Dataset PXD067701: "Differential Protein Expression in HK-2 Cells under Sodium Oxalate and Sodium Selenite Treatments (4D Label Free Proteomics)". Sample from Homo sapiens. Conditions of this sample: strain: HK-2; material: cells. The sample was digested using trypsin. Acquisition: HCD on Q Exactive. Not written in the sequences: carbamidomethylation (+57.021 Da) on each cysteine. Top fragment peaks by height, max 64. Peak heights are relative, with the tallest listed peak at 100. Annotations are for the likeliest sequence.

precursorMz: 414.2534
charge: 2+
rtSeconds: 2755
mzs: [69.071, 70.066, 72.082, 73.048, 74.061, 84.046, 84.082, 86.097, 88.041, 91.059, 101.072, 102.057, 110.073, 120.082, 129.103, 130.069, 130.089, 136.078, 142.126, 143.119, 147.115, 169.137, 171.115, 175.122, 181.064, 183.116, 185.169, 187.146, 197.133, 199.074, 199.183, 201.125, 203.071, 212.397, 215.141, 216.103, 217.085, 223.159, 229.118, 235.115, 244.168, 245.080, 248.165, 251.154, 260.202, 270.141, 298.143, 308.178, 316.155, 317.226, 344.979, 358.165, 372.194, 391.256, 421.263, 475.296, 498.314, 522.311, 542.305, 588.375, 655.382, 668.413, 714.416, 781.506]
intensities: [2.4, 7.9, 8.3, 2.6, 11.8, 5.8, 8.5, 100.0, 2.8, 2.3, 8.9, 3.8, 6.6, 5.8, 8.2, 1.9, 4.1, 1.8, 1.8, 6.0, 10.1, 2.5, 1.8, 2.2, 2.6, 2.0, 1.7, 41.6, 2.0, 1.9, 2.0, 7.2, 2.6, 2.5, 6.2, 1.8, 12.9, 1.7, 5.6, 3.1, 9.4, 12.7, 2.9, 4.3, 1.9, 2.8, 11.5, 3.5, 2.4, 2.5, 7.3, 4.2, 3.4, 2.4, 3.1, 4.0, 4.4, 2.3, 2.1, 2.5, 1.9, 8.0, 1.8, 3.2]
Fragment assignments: 147.115 is y1 +K, 244.168 is y2 +P, 714.416 is y6, 358.165 is b3 +IDE, 129.103 is y1-H2O, 130.089 is y1-NH3, 201.125 is a2, 70.066 is P immonium, 84.046 is E-H2O immonium, 84.082 is K-NH3 immonium, 86.097 is L/I immonium, 88.041 is D immonium, 102.057 is E immonium
Leading candidate: IDELIPK, probability 65%; or something else, probability 35%
Observed mass: 826.492 Da